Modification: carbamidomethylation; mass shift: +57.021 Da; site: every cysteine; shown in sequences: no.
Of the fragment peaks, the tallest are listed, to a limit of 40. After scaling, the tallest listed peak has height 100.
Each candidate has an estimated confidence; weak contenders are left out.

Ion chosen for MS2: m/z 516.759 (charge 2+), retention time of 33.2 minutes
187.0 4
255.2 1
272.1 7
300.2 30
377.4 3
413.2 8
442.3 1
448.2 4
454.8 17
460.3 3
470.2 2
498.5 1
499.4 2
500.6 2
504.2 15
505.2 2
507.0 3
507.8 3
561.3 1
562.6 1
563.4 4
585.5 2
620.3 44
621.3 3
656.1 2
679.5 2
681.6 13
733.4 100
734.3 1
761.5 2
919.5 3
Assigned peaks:
- 733.4: y7+
- 620.3: y6+
- 300.2: b2+
- 413.2: b3+
- 448.2: y4+
- 563.4: y5+
- 919.5: y8+
- 460.3: y8++
- 377.4: y3+
- 621.3: y6+ isotope
- 470.2: b4+
- 734.3: y7+ isotope
Best hit: IWIGDASDR
Chance of being right: 0.99
Runners-up: none in contention
PTMs: none
Calculated mass: 1031.5036 Da
Intensity explained: 72%
Backbone bonds with an ion: 6 of 8
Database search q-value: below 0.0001

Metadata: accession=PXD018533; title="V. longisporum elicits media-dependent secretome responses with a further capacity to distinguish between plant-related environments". Material from Verticillium longisporum was analysed. Proteolytic enzyme: trypsin. The instrument was LTQ Orbitrap Velos, and the fragmentation method was CID. Fragments were measured at unit resolution, so match them within 0.5 m/z.